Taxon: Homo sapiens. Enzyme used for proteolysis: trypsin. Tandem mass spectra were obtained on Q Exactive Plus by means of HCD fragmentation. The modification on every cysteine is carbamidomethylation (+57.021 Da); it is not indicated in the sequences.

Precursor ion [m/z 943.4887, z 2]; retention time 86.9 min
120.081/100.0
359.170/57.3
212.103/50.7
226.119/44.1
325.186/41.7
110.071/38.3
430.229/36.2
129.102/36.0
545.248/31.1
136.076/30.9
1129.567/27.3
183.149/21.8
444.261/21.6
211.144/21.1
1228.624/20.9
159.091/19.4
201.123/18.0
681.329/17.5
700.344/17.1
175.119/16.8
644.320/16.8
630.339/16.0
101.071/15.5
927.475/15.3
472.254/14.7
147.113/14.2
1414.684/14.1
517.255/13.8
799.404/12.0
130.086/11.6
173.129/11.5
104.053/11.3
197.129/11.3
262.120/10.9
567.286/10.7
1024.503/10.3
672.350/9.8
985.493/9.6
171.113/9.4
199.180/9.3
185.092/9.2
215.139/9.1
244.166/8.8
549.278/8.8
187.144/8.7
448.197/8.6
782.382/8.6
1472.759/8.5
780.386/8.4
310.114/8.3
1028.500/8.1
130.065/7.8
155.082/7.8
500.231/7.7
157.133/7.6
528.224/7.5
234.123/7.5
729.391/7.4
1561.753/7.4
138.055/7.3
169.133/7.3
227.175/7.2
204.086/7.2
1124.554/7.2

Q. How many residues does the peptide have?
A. Length: 16 residues.

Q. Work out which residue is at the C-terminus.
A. Serine, symbol S.

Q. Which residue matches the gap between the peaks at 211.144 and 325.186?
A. That is a gap of 114.042, so it matches asparagine (N) (residue mass 114.043).

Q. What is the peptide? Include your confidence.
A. {"IPNFWVTTFVNHPQVS": "very strong"}

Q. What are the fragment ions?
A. immonium F at 120.081 | internal PNF at 359.170 | b3 at 325.186 | immonium H at 110.071 | y4 at 430.229 | internal PNFW at 545.248 | y10 at 1129.567 | a2 at 183.149 | a4 at 444.261 | b2 at 211.144 | y11 at 1228.624 | immonium W at 159.091 | y6 at 681.329 | internal PNFWV at 644.320 | immonium Q at 101.071 | y8 at 927.475 | b4 at 472.254 | y12 at 1414.684 | y5 at 567.286 | y5-H2O at 549.278 | internal NFW at 448.197 | y7 at 780.386 | y9 at 1028.500 | y13 at 1561.753

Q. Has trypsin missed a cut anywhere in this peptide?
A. No missed cleavages.

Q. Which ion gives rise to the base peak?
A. m/z 120.081, ion immonium F, the immonium ion of phenylalanine.

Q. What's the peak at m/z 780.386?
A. Ion y7 is the peak at m/z 780.386: the last 7 residues (VNHPQVS), charge 1+.

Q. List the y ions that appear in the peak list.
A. y4, y5, y6, y7, y8, y9, y10, y11, y12 and y13.